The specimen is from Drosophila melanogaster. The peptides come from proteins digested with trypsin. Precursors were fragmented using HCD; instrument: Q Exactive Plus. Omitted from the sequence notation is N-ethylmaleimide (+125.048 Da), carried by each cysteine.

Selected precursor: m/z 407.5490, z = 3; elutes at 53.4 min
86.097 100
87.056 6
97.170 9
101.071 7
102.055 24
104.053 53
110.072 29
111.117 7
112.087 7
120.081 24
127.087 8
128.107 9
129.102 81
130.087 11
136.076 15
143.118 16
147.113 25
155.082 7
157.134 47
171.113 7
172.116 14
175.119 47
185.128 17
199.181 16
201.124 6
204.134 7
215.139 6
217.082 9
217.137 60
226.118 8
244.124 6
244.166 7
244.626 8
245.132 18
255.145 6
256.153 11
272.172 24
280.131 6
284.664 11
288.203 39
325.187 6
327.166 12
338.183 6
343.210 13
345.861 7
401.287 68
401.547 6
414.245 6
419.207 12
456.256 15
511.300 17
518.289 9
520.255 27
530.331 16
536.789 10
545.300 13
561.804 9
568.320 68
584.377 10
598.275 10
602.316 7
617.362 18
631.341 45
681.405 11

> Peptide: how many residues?
10 residues.

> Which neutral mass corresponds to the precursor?
1219.625 Da, where the mass equals 3 times (m/z − 1.00728).

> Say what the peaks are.
y1: 175.12
y2: 288.20
y3: 401.29
y4: 530.33
y5: 617.36
y9++: 545.30
y9-NH3++: 536.79
prec-H2O+++: 401.55
immonium L/I: 86.10
immonium N: 87.06
immonium E: 102.06
immonium M: 104.05
immonium R-NH3: 112.09

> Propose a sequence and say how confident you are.
1. MKETNSELLR [0.99]